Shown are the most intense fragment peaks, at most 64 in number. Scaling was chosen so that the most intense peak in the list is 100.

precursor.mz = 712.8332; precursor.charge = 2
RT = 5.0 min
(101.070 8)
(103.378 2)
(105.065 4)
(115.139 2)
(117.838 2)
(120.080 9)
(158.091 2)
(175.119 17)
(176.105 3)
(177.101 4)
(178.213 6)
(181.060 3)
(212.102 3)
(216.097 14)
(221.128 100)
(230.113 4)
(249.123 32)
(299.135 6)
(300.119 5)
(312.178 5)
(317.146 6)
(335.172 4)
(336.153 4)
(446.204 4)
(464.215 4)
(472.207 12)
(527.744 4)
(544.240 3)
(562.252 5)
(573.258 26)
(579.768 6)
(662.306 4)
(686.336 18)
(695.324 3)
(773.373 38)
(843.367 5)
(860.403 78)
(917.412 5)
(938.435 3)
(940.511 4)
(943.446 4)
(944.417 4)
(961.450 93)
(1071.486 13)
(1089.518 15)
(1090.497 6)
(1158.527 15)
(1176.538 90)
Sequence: TFSQTSSLTC(+57.02)HR (firm, 99%)
Formula: C58H93N19O21S
Theoretical neutral mass: 1423.6514 Da
Precursor mass error: +0.3 ppm
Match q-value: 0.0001
Observed mass: 1423.652 Da
Assigned peaks: y1 (175.119) | y2 (312.178) | y3 (472.207) | y4 (573.258) | y5 (686.336) | y6 (773.373) | y7 (860.403) | y8 (961.450) | y9 (1089.518) | y10 (1176.538) | y11^2 (662.306) | b2 (249.123) | b3 (336.153) | b4 (464.215) | y1-NH3 (158.091) | y7-NH3 (843.367) | y8-H2O (943.446) | y8-NH3 (944.417) | y9-H2O (1071.486) | y10-H2O (1158.527) | y10-H2O^2 (579.768) | b4-H2O (446.204) | a2 (221.128) | internal QT-H2O (212.102) | internal SQ (216.097) | internal QT (230.113) | internal SQT-H2O (299.135) | internal SQT (317.146) | imm Q (101.070) | imm F (120.080)

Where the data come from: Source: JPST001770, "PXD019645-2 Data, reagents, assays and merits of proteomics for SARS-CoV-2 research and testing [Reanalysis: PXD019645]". Protease for the digest: trypsin. The mass spectrometer used for acquisition was Orbitrap Fusion Lumos.